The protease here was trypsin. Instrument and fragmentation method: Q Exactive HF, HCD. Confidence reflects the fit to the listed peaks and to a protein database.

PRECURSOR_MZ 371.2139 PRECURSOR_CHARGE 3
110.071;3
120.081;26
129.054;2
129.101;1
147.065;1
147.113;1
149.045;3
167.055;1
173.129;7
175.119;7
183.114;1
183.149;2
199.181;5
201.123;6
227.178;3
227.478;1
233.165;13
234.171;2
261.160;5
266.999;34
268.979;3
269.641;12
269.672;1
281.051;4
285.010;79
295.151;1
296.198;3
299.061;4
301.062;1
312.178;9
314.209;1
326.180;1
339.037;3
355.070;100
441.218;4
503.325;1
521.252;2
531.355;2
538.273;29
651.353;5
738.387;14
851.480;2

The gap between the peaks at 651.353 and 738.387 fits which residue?
The gap equals 87.034 and corresponds to serine (S), which has a residue mass of 87.032.

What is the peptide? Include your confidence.
  FLLSLPEHR	confident, 99%

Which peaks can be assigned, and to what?
ion	m/z
H immonium	110.07
F immonium	120.08
y1	175.12
a2	233.17
b2	261.16
y4²⁺	269.64
y2-NH3	295.15
int LLS-H2O	296.20
y2	312.18
int LLS	314.21
y5²⁺	326.18
y3	441.22
y4-NH3	521.25
y4	538.27
y5	651.35
y6	738.39
y7	851.48

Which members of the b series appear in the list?
b2.